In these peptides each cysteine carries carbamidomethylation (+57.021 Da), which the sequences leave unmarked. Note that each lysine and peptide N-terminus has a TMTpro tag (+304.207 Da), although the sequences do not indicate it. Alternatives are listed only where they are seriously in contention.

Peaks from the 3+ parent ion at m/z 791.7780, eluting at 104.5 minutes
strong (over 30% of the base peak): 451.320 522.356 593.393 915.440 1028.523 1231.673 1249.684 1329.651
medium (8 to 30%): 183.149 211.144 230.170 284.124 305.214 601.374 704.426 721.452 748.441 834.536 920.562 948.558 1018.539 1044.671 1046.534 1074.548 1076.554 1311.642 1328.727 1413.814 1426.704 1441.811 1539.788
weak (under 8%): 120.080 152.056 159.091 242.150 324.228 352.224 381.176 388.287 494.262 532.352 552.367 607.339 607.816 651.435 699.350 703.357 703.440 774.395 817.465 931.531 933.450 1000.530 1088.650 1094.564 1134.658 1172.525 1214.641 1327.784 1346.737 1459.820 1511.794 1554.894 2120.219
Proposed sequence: ARS[Phospho]FSLPADPILQAAK, very strong
Modified residues: phosphorylation on S3
Molecular formula: C92[13C]14H176N23[15N]4O31P
Theoretical neutral mass: 2372.3114 Da
Precursor error: +0.3 ppm
Bonds covered: 12 of 15
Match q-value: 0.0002
Assignments: 120.080 Imm-F | 183.149 int LP-CO | 211.144 int LP | 242.150 int LQ | 284.124 int PAD | 305.214 intact tag | 324.228 int PIL | 381.176 int PADP | 451.320 y1 | 494.262 int PADPI | 522.356 y2 | 532.352 b2 | 593.393 y3 | 601.374 b3-H3PO4 | 607.816 b8++ | 699.350 b3 | 703.440 y4-H2O | 704.426 y4-NH3 | 721.452 y4 | 748.441 b4-H3PO4 | 834.536 y5 | 915.440 b5-H2O | 933.450 b5 | 948.558 b6-H3PO4 | 1018.539 a6 | 1028.523 b6-H2O | 1044.671 y7 | 1046.534 b6 | 1231.673 b9-H3PO4 | 1311.642 b9-H2O | 1327.784 y10 | 1328.727 b10-H3PO4 | 1329.651 b9 | 1426.704 b10 | 1441.811 b11-H3PO4 | 1511.794 a11 | 1539.788 b11 | 1554.894 b12-H3PO4

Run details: organism=Mus musculus. Sample conditions: material: chondrocytes; extract: phosphopeptide enriched (Fe-NTA); fraction: 06. The peptides come from proteins digested with trypsin. Acquisition was done on Orbitrap Fusion Lumos.